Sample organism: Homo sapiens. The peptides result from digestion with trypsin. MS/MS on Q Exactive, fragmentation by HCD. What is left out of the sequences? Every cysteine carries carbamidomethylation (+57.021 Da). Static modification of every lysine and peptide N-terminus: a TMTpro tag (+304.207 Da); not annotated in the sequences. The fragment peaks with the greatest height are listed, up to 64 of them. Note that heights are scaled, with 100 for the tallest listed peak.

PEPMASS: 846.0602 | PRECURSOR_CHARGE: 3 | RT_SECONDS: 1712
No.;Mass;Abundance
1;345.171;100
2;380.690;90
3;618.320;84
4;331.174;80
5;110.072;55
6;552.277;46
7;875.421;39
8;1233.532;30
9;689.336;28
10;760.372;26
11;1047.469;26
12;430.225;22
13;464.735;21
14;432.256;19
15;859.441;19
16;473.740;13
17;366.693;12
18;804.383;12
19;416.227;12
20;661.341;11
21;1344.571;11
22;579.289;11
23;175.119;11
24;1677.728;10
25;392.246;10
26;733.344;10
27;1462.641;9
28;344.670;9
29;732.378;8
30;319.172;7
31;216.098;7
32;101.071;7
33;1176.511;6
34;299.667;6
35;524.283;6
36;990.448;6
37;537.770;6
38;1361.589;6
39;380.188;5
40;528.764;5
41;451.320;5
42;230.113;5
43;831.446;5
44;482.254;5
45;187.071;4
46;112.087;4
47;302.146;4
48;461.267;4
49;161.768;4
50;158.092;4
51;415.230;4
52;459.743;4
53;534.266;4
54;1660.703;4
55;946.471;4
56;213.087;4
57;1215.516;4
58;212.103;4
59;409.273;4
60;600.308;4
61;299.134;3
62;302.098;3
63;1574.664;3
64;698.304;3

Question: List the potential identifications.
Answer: SCHAVSQTQGEGDAADGEIGSR
Confidence: 99%

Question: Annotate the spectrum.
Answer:
mz,ion
101.071,imm Q
110.072,imm H
112.087,imm R-17
158.092,y1-17
175.119,y1
187.071,int. GE
212.103,int. QT-18
216.098,int. SQ
230.113,int. QT
302.098,int. EGD
302.146,y3-17
319.172,y3
345.171,b3^2
380.690,b4^2
392.246,b1
415.230,y4-17
430.225,b5^2
432.256,y4
464.735,b6-18^2
473.740,b6^2
524.283,a2
528.764,b7-18^2
534.266,b2-18
537.770,b7^2
552.277,b2
579.289,b8-18^2
600.308,y6-18
618.320,y6
661.341,a3
689.336,b3
732.378,a4
733.344,y7
760.372,b4
804.383,y8
831.446,a5
859.441,b5
875.421,y9
946.471,b6
990.448,y10
1047.469,y11
1176.511,y12
1215.516,y13-18
1233.532,y13
1344.571,y14-17
1361.589,y14
1462.641,y15
1660.703,y17-17
1677.728,y17

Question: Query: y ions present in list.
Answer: y1, y3, y4, y6, y7, y8, y9, y10, y11, y12, y13, y14, y15 and y17.

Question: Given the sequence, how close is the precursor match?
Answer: Computed m/z 846.0600, giving +0.3 ppm error.